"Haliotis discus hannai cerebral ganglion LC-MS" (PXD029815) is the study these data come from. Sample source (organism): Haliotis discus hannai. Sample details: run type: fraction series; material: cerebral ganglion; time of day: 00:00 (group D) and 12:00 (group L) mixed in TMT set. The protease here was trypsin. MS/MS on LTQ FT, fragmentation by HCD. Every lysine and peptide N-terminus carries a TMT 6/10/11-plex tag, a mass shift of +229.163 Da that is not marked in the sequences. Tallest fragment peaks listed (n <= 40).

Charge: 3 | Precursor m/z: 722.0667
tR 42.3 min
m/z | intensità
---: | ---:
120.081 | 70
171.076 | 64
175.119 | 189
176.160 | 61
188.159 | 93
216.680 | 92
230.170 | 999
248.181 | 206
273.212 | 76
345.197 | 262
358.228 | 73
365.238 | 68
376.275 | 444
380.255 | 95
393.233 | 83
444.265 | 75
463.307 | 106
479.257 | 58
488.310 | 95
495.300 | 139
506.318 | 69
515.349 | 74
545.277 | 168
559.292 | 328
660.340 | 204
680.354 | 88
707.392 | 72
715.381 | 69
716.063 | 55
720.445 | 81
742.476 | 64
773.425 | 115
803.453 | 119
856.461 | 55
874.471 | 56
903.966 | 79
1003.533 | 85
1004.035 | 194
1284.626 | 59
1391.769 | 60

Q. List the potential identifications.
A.
1. DVN[+0.9840]TLTTAETENLRK (prob. 0.99)

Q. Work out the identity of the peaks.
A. cleaved tag = 230.170 | b1 = 345.197 | y1 = 376.275 | y4++ = 380.255 | b2 = 444.265 | y6++ = 495.300 | y2-NH3 = 515.349 | b3 = 559.292 | b4 = 660.340 | precursor-H2O+++ = 716.063 | y4-NH3 = 742.476 | b5 = 773.425 | y12++ = 803.453 | b6-H2O = 856.461 | b6 = 874.471 | y10 = 1391.769

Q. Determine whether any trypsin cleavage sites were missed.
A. 1 altogether: after R14.

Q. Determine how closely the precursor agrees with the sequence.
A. The expected m/z is 722.0669, making the error -0.3 ppm.

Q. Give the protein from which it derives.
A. Hemocyanin type 1 (A0A7R6RYX0), residues 2526 to 2540 (not unique: other genes encoding it, 1).

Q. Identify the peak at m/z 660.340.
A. The peak at m/z 660.340 is assigned to b4, which represents the first 4 residues (DVNT), charge 1+.